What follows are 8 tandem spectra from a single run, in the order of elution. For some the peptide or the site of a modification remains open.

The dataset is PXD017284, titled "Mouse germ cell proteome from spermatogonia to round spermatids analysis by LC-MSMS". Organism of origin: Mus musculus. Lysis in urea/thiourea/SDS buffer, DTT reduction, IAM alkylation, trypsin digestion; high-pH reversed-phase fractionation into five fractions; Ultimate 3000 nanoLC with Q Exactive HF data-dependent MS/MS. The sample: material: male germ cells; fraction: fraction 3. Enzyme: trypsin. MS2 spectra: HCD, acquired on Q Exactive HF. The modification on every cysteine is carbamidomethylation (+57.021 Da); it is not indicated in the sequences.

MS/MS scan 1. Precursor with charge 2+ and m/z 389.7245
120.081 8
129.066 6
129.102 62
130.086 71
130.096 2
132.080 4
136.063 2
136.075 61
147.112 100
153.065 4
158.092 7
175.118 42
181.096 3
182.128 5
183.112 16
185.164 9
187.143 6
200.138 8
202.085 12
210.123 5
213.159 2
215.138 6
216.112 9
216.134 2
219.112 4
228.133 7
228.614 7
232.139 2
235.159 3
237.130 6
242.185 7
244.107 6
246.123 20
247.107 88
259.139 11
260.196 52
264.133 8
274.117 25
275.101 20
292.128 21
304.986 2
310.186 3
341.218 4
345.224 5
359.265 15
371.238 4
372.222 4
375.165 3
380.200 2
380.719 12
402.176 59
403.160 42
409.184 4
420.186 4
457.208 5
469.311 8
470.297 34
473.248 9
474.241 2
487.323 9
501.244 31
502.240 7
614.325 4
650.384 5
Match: QYAGVLK
Conf.: 98%
Lower-ranked matches: n/a
Chemical formula: C36H59N9O10; Precursor mass error: -5.2 ppm; Share of listed intensity explained: 66%; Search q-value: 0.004; Measured neutral mass: 777.434 Da
Labelled peaks: {"internal-AG": 129.066, "y_1-18": 129.102, "y_1-17": 130.086, "Y immonium": 136.075, "y_1": 147.112, "internal-VL-28": 185.164, "internal-VL": 213.159, "internal-AGV": 228.133, "y_2-18": 242.185, "y_2": 260.196, "a_2": 264.133, "b_2-18": 274.117, "b_2-17": 275.101, "b_2": 292.128, "internal-AGVL": 341.218, "y_3": 359.265, "prec-18^2": 380.719, "b_4-18": 402.176, "b_4-17": 403.160, "b_4": 420.186, "y_5-17": 470.297, "y_5": 487.323, "b_5-18": 501.244, "b_6-18": 614.325, "y_6": 650.384}

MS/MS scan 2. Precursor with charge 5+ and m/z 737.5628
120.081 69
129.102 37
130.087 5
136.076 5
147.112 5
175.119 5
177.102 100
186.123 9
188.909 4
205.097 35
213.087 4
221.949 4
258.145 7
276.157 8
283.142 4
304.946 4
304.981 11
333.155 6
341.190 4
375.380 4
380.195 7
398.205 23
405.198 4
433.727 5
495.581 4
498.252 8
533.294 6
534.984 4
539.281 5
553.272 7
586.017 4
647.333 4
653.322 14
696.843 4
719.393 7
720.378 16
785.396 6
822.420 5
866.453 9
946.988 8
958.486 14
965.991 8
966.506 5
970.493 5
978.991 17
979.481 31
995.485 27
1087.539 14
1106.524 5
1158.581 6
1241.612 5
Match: GFQPSRPTAQQEPDGKPASSPVIM(+15.99)ASQTTHKEEK as its M+3 isotope
Conf.: 85%
Lower-ranked matches: n/a
Chemical formula: C156H250N46O55S; Share of listed intensity explained: 65%; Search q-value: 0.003; Measured neutral mass: 3682.778 Da (M+3 peak)
Labelled peaks: {"F immonium": 120.081, "y_1-18": 129.102, "y_1-17": 130.087, "y_1": 147.112, "a_2": 177.102, "internal-GK": 186.123, "b_2": 205.097, "internal-PD": 213.087, "y_2-18": 258.145, "y_2": 276.157, "b_3": 333.155, "internal-PTAQ": 398.205, "y_3": 405.198, "y_4": 533.294, "internal-PASSPV": 539.281, "y_11^2": 653.322, "y_22^3": 785.396, "y_18-64^2": 946.988, "y_18-17^2": 970.493, "y_18^2": 978.991, "y_9": 1087.539, "y_10": 1158.581, "y_11-64": 1241.612}

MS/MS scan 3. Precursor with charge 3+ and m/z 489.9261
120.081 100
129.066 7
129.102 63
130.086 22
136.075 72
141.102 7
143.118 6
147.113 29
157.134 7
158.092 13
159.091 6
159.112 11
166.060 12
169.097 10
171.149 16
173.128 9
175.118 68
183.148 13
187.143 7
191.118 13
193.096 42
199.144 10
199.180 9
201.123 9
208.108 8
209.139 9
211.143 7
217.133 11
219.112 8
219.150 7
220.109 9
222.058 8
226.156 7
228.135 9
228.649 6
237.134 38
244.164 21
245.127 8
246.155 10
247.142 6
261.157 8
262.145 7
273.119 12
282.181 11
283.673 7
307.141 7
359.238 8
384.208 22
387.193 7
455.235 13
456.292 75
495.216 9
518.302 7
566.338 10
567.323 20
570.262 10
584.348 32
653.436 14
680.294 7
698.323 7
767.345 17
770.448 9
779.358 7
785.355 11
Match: VHFAN(+0.98)QSVQPLAR
Conf.: 98%
Lower-ranked matches: n/a
Chemical formula: C65H102N20O19; Precursor mass error: -4.5 ppm; Share of listed intensity explained: 49%; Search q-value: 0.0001; Measured neutral mass: 1466.756 Da
Labelled peaks: {"F immonium": 120.081, "y_1-17": 158.092, "y_1": 175.118, "internal-PL-28": 183.148, "internal-FA-28": 191.118, "a_2": 209.139, "internal-PL": 211.143, "internal-FA": 219.112, "internal-VQ": 228.135, "y_4^2": 228.649, "b_2": 237.134, "y_2": 246.155, "internal-PLA": 282.181, "y_3": 359.238, "b_3": 384.208, "b_4": 455.235, "y_4": 456.292, "y_5-17": 567.323, "b_5": 570.262, "y_5": 584.348, "b_6": 698.323, "b_7-18": 767.345, "y_7": 770.448, "b_7": 785.355}

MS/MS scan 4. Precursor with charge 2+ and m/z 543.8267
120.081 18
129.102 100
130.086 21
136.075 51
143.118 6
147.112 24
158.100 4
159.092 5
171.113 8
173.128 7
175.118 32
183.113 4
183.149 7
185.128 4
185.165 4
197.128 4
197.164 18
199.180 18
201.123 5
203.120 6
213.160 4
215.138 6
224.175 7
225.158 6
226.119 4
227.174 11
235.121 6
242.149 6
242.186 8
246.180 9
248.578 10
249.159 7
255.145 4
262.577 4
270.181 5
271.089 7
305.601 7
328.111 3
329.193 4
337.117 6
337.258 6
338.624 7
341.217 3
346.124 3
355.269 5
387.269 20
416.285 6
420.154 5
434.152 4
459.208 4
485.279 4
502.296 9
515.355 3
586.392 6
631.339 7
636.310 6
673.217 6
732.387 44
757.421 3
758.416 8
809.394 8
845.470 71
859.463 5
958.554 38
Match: KLITEDLVR
Conf.: 75%
Lower-ranked matches: n/a
Measured neutral mass: 1085.639 Da
Labelled peaks: {"y_1": 175.118, "b_2-18": 224.175, "b_2-17": 225.158, "b_2": 242.186, "internal-TED-18": 328.111, "b_3-18": 337.258, "internal-TED": 346.124, "b_3": 355.269, "y_3": 387.269, "internal-ITED": 459.208, "y_4": 502.296, "y_5": 631.339, "y_6": 732.387, "y_7": 845.470, "y_8": 958.554}

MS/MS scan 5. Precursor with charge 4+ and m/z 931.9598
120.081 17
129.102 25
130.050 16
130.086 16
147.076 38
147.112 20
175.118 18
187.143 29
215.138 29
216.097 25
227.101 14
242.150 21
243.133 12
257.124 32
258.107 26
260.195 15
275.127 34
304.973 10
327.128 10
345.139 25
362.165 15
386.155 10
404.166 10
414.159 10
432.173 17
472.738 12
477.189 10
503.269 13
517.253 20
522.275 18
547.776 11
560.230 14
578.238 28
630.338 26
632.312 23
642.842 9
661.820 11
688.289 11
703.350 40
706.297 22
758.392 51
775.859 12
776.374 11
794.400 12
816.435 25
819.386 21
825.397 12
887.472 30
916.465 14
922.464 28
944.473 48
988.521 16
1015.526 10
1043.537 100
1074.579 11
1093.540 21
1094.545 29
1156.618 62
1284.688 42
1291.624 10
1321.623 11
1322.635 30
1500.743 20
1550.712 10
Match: RMTQLQGTM(+15.99)GLGN(+0.98)AIEYTIENIFESAPNPRDLK
Conf.: 40%
Lower-ranked matches: RMTQLQGTM(+15.99)GLGNAIEYTIEN(+0.98)IFESAPNPRDLK, 10%; RMTQLQGTM(+15.99)GLGNAIEYTIENIFESAPNPRDLK as its M+1 isotope, 5%
Measured neutral mass: 3723.810 Da
Labelled peaks, taking the likeliest candidate: {"F immonium": 120.081, "y_1-18": 129.102, "y_1-17": 130.086, "y_1": 147.112, "y_2": 260.195, "b_4": 517.253, "b_5": 630.338, "b_6": 758.392, "b_8": 916.465, "y_16^2": 922.464, "b_23-17^2": 1291.624}

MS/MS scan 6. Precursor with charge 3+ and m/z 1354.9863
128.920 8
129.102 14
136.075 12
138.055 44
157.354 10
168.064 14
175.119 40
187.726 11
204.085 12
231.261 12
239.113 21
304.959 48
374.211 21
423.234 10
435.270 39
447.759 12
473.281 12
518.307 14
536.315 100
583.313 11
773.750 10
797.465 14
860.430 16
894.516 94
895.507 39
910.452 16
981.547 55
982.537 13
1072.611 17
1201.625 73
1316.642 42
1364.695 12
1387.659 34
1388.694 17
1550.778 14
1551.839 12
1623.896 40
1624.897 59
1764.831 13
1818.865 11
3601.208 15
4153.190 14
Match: ALIHTPPQRPQDDYSVLFEDTSYADGYSPPLNVAQR as its M+2 isotope
Conf.: 50%
Lower-ranked matches: ALIHTPPQRPQ(+0.98)DDYSVLFEDTSYADGYSPPLNVAQR as its M+1 isotope, 20%; ALIHTPPQ(+0.98)RPQDDYSVLFEDTSYADGYSPPLNVAQR as its M+1 isotope, 20%
Measured neutral mass: 4061.937 Da (M+2 peak)
Labelled peaks, taking the likeliest candidate: {"Y immonium": 136.075, "y_1": 175.119, "internal-HT": 239.113, "y_3": 374.211, "b_4": 435.270, "y_8^2": 447.759, "y_4": 473.281, "b_5-18": 518.307, "b_5": 536.315, "y_7": 797.465, "b_15^2": 860.430, "y_8": 894.516, "y_9": 981.547, "y_11": 1201.625, "y_12": 1316.642, "y_14": 1550.778}

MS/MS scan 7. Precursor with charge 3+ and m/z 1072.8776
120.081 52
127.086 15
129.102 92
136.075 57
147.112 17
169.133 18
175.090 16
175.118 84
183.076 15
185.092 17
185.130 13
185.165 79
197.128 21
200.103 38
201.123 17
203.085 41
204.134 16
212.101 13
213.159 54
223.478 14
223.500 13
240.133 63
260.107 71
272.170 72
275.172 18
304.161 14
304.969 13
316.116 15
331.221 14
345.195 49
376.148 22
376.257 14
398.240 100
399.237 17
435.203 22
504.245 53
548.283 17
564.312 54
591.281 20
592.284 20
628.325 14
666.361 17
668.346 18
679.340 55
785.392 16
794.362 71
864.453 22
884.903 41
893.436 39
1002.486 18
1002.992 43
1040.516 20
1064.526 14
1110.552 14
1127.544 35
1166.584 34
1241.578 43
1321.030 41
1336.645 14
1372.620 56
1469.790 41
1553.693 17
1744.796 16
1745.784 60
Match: VLEKDAEVIVDWRPLDDALDSSSILCAGK as its M+2 isotope
Conf.: 90%
Lower-ranked matches: n/a
Chemical formula: C140H228N36O48S; Share of listed intensity explained: 19%; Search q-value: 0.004; Measured neutral mass: 3215.611 Da (M+2 peak)
Labelled peaks: {"y_1-18": 129.102, "y_1": 147.112, "a_2": 185.165, "y_2": 204.134, "b_2": 213.159, "y_3": 275.172, "y_4": 435.203, "y_5": 548.283, "b_7": 785.392, "y_18^2": 1002.486, "y_18^2 iso1": 1002.992, "y_13": 1336.645}

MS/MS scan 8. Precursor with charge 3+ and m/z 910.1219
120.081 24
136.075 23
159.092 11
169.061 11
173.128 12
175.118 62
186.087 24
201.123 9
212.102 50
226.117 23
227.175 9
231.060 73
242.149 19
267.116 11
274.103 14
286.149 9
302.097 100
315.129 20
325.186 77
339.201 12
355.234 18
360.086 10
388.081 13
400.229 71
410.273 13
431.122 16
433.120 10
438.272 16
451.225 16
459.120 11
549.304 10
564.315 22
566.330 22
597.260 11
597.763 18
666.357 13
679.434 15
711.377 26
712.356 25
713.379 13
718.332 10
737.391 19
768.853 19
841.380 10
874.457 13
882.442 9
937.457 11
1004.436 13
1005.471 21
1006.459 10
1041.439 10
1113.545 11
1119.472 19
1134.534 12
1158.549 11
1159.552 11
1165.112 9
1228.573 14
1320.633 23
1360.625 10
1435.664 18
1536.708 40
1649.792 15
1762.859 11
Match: DDAVPNLIQLITN(+0.98)SVEMHAYTVQR
Conf.: 99%
Lower-ranked matches: n/a
Chemical formula: C118H190N32O40S; Precursor mass error: -3.6 ppm; Share of listed intensity explained: 48%; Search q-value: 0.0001; Measured neutral mass: 2727.344 Da
Labelled peaks: {"Y immonium": 136.075, "y_1": 175.118, "b_2": 231.060, "a_3": 274.103, "y_2-17": 286.149, "b_3": 302.097, "internal-PNL": 325.186, "internal-LIQ": 355.234, "internal-PNLI": 438.272, "internal-PNLIQ": 566.330, "y_5": 666.357, "y_12^2": 718.332, "y_6": 737.391, "y_13^2": 768.853, "y_7": 874.457, "y_16-17^2": 937.457, "b_20^2": 1113.545, "y_9": 1134.534, "y_11": 1320.633, "y_12": 1435.664, "y_13": 1536.708, "y_14": 1649.792, "y_15": 1762.859}